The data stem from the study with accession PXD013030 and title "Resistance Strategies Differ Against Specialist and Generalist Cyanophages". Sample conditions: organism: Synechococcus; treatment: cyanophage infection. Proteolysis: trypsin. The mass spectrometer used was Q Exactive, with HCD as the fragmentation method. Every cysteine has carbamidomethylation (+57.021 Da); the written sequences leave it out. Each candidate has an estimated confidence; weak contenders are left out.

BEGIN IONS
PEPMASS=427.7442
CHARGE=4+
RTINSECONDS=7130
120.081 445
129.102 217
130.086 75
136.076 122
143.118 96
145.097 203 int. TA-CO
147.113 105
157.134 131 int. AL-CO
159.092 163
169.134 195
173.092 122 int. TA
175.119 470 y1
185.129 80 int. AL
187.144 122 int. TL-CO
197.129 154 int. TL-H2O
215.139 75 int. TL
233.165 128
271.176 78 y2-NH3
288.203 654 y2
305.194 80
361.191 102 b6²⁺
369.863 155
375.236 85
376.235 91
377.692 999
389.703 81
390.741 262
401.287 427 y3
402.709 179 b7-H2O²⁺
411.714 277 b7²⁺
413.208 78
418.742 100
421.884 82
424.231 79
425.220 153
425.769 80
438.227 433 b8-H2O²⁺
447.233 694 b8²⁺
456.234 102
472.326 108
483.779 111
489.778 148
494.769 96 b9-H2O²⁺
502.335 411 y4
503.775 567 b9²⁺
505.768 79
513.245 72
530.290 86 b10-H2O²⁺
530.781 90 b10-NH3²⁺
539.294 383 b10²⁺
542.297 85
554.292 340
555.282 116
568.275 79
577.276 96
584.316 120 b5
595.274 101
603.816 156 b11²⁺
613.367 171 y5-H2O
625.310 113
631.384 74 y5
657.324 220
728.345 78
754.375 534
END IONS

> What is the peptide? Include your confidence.
GREIQHTALAETLLR
Est. probability: 0.99

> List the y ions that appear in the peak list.
y1, y2, y3, y4 and y5.